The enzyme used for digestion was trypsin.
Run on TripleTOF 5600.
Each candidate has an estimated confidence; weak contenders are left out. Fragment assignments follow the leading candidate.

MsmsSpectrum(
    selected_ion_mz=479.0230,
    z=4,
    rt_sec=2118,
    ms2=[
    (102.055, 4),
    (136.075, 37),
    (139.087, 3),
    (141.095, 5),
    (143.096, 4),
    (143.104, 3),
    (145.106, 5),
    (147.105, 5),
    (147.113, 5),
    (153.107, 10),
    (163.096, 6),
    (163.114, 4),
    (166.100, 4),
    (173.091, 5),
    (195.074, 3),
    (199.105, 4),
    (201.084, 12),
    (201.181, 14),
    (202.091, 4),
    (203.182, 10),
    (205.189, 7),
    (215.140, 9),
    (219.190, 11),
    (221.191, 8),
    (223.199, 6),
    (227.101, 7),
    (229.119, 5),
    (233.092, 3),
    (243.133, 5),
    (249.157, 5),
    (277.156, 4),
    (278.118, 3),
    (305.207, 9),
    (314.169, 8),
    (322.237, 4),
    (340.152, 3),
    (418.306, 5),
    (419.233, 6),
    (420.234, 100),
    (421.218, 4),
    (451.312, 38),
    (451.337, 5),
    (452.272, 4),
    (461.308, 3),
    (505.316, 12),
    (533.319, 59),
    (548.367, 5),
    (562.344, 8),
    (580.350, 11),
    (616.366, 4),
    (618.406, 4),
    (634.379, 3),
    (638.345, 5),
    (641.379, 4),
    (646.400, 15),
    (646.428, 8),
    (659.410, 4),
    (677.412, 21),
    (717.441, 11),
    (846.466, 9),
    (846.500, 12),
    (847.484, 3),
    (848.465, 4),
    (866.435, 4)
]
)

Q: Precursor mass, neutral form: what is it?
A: 1912.063 Da, obtained as 4 × (m/z − 1.00728).

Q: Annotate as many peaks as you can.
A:
  102.055 immonium E
  136.075 immonium Y
  173.091 internal AE-CO
  199.105 internal PE-CO
  201.084 internal AE
  227.101 internal PE
  243.133 internal EL
  314.169 internal LAE
  420.234 b1
  451.312 y1
  505.316 a2
  533.319 b2
  562.344 y2-H2O
  580.350 y2
  618.406 a3
  646.400 b3
  659.410 y3-H2O
  677.412 y3
  717.441 b4
  846.500 b5

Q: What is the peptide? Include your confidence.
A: (+304.21)-DLLAELYNPEK(+304.21) (99%)